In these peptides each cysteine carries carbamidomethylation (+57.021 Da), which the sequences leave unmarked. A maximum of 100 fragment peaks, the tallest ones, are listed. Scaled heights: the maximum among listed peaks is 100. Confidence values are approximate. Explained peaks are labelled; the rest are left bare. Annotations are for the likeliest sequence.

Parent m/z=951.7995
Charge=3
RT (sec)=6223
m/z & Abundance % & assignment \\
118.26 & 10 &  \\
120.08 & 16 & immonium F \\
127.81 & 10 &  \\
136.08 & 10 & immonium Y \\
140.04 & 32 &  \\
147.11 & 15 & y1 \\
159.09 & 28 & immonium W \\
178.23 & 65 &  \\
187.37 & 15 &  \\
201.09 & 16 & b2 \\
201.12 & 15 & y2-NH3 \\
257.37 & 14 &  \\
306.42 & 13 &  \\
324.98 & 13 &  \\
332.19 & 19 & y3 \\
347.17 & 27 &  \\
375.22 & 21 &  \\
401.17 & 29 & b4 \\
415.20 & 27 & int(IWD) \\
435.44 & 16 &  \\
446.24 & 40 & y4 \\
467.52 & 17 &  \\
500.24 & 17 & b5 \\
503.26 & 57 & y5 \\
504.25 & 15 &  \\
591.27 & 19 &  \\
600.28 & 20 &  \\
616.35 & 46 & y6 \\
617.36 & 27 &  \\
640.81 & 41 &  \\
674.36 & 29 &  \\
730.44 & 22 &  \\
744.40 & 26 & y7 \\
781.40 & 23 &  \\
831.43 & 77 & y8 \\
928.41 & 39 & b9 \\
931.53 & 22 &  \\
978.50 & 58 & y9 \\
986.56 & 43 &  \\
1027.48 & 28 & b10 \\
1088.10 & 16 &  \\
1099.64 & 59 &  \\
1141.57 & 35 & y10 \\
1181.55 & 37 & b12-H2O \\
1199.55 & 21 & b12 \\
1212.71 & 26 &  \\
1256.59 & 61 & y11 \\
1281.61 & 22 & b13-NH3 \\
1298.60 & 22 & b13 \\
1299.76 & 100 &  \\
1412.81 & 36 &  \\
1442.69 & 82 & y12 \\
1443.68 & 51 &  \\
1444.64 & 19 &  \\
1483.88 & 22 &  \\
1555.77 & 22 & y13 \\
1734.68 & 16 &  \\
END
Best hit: AEAEVNADQVATVIWDYFSQLGNNAK
Probability correct: 0.99
Also possible: -
Modifications: none
Elemental formula: C126H189N33O43
Matched intensity: 50%
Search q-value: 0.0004
Measured neutral mass: 2852.377 Da
Stretches of unproven order: A1-E2, A3-E4, N6-Q9, A11-T12, N24-A25

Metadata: Peptides were generated by digestion with trypsin. Instrument used: Orbitrap Fusion Lumos. Fragmentation used: HCD.